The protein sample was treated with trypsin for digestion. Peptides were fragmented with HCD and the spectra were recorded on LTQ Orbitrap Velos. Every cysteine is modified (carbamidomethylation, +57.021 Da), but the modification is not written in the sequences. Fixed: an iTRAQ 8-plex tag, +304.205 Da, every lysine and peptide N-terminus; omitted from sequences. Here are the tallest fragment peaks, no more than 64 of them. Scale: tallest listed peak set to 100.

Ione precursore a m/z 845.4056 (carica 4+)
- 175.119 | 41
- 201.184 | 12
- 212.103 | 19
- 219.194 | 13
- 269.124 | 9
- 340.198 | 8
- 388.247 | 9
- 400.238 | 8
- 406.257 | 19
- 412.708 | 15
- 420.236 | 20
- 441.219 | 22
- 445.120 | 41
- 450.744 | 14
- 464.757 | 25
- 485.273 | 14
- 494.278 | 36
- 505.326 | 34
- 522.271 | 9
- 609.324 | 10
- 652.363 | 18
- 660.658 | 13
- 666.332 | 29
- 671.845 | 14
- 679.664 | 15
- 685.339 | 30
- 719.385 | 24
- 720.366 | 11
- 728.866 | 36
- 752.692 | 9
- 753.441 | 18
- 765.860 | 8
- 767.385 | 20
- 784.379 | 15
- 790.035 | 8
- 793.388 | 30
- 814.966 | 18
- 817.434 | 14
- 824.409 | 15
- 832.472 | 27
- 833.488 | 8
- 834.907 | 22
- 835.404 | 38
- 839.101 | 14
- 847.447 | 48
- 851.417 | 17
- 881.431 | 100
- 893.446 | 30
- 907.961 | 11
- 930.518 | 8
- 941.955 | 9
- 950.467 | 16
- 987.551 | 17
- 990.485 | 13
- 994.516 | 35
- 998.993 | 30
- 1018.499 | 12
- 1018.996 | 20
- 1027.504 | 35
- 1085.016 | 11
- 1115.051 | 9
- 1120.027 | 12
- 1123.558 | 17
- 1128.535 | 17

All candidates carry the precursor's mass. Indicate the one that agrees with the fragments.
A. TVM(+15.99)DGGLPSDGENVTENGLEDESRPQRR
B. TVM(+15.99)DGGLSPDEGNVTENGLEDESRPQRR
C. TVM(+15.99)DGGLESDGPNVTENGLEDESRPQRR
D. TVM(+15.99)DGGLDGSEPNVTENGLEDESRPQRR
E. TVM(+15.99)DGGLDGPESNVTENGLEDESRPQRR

Option: C; peptide: TVM(+15.99)DGGLESDGPNVTENGLEDESRPQRR.

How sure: firm
Peak labels:
175.119  y1
400.238  y6 2+
464.757  y7 2+
522.271  y8 2+
671.845  y11 2+
728.866  y12 2+
793.388  y13 2+
893.446  y15 2+
950.467  y16 2+
998.993  y17 2+
666.332  y17 3+
1027.504  y18 2+
685.339  y18 3+
1085.016  y19 2+
1128.535  y20 2+
752.692  y20 3+
406.257  b1
505.326  b2
652.363  b3
767.385  b4
824.409  b5
881.431  b6
994.516  b7
1123.558  b8
784.379  y13-H2O 2+
834.907  y14-H2O 2+
835.404  y14-NH3 2+
941.955  y16-NH3 2+
990.485  y17-NH3 2+
1018.499  y18-H2O 2+
1018.996  y18-NH3 2+
1120.027  y20-NH3 2+
817.434  b6-CH4SO
930.518  b7-CH4SO
212.103  int(PN)
269.124  int(GPN)